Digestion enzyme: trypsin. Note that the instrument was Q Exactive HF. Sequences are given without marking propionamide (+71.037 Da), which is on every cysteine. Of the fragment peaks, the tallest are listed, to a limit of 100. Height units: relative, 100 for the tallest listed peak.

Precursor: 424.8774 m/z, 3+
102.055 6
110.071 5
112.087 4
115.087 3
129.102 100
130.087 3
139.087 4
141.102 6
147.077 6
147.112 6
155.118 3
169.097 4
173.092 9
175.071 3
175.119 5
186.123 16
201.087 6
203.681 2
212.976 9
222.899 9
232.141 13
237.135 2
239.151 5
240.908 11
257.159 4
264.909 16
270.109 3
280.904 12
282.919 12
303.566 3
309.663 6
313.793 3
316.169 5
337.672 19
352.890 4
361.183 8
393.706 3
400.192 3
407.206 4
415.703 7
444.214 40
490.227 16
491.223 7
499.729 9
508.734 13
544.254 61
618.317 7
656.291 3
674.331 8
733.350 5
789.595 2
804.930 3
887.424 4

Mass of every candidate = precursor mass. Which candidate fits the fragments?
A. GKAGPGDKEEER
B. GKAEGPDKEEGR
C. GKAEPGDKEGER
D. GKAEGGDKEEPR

GKAEGPDKEEGR, choice B.

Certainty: very strong, 99%
Assigned peaks: 175.119: y1; 232.141: y2; 361.183: y3; 490.227: y4; 618.317: y5; 309.663: y5++; 733.350: y6; 415.703: y7++; 887.424: y8; 444.214: y8++; 508.734: y9++; 544.254: y10++; 186.123: b2; 257.159: b3; 499.729: y9-H2O++; 169.097: b2-NH3; 239.151: b3-H2O; 173.092: internal AE-CO; 201.087: internal AE; 270.109: internal GPD; 656.291: internal PDKEEG; 102.055: imm. E; 112.087: imm. R-NH3